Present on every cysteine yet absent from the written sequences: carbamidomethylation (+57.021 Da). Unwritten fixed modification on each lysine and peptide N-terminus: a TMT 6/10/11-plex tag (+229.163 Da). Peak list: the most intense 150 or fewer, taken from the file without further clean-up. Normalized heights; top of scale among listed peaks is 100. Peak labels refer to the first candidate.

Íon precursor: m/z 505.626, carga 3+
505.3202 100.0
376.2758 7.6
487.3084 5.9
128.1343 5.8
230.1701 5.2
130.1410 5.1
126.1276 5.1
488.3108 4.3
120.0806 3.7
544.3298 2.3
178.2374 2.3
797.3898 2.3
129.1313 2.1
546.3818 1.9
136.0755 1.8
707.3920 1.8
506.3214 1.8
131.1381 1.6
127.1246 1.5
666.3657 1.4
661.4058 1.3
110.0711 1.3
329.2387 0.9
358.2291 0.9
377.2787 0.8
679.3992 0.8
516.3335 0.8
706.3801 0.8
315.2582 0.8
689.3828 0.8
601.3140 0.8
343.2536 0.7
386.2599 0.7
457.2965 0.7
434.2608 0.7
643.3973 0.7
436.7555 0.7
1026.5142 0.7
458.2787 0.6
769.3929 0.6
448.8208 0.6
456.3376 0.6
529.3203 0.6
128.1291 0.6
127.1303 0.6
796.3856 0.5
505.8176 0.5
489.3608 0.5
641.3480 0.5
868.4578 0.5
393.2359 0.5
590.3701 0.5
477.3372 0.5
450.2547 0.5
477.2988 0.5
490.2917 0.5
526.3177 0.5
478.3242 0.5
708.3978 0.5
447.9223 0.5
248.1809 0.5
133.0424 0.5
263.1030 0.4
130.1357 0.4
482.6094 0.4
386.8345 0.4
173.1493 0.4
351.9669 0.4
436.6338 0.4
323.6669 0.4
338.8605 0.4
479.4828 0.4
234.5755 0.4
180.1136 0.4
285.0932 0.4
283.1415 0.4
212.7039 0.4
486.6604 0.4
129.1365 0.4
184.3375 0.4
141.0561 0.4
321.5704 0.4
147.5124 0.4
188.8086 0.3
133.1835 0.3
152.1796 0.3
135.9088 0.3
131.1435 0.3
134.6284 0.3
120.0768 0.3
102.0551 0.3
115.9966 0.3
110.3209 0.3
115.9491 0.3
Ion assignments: imm F at 120.0806, reporter at 126.1276, reporter at 127.1246, reporter at 127.1303, reporter at 128.1291, reporter at 128.1343, reporter at 129.1313, reporter at 129.1365, reporter at 130.1357, reporter at 130.1410, reporter at 131.1381, reporter at 131.1435, imm Y at 136.0755, whole tag at 230.1701, b1 at 329.2387, y1 at 376.2758, y1 M+1 at 377.2787, b2 at 457.2965, y2 at 489.3608, a3 at 516.3335, b3-H2O at 526.3177, b3 at 544.3298, y3 at 546.3818, y4-H2O at 643.3973, y4 at 661.4058, a4 at 679.3992, b4-H2O at 689.3828, b4 at 707.3920, b4 M+1 at 708.3978, b7 at 1026.5142
Call: VQSYFDGIK
Posterior probability: 0.99
Also possible: none
PTMs: only the fixed ones
Chemical formula: C65[13C]8H113N13[15N]2O19
Share of listed intensity explained: 28%
Bond coverage: 8 of 8
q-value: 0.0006
Measured neutral mass: 1513.856 Da
Residues whose order the peaks leave open: none

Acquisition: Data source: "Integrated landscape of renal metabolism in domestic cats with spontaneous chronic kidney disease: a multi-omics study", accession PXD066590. Sample organism: Felis catus. Tissue bead-beaten in RIPA, spiked with beta-lactoglobulin, reduced, alkylated, acetone precipitated, trypsin/Lys-C digested, TMT 6-plex labelled, pooled, RP and SCX cleaned; nanoLC-MS/MS on Orbitrap Fusion Lumos, three injections per TMT set. Conditions of this sample: material: kidney medulla. Protease used: trypsin. Acquired on Orbitrap Fusion Lumos.